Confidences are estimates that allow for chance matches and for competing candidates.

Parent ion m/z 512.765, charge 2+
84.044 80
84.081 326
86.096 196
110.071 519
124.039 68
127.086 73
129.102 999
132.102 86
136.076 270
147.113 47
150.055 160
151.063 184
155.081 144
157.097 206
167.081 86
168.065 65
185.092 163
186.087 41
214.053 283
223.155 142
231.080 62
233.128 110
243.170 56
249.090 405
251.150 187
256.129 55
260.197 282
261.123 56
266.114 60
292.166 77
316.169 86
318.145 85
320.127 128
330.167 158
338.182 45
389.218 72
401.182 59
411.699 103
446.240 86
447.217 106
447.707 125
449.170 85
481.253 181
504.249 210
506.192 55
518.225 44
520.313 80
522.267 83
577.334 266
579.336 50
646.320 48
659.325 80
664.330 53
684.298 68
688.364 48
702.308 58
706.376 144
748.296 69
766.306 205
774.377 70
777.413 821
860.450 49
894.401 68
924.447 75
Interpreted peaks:
| m/z | ion |
|---|---|
| 86.096 | imm. L/I |
| 110.071 | imm. H |
| 132.102 | y1 |
| 136.076 | imm. Y |
| 223.155 | a2 |
| 251.150 | b2 |
| 330.167 | b6++ |
| 338.182 | b3 |
| 411.699 | b7++ |
| 447.217 | b8++ |
| 504.249 | precursor-NH3++ |
| 522.267 | b5 |
| 659.325 | b6 |
| 774.377 | y7 |
Putative IDs:
* HLSPSHYAL (98%)
Modifications: none; Molecular formula: C47H69N13O13; Theoretical neutral mass: 1023.5138 Da; Matched intensity: 24%; Backbone bonds with an ion: 6 of 8; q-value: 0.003; Source protein: ER membrane protein complex subunit 1 (EMC1, Q8N766)
Probable second peptide in the scan: TM[+15.9949]AEGPYKI (2+, m/z 513.25): b2 249.090, y2 260.197, b3 320.127, b4 449.170, b5 506.192, y4 520.313, y5 577.334, y6 706.376, b7 766.306, y7 777.413, b8 894.401, y8 924.447

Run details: Sample origin: Homo sapiens. Recorded for this sample: run type: fraction series; strain: SK-N-MC expressing HLA-A*02:01; material: cells; health: Ewing sarcoma; treatment: interferon gamma; dose: 100 IU/mL; time: 24 h; extract: HLA class I peptides (bb7.2 immunoprecipitation); fraction: 7. The experiment did not involve protease digestion of the sample. Fragmentation: HCD; instrument: Orbitrap Fusion.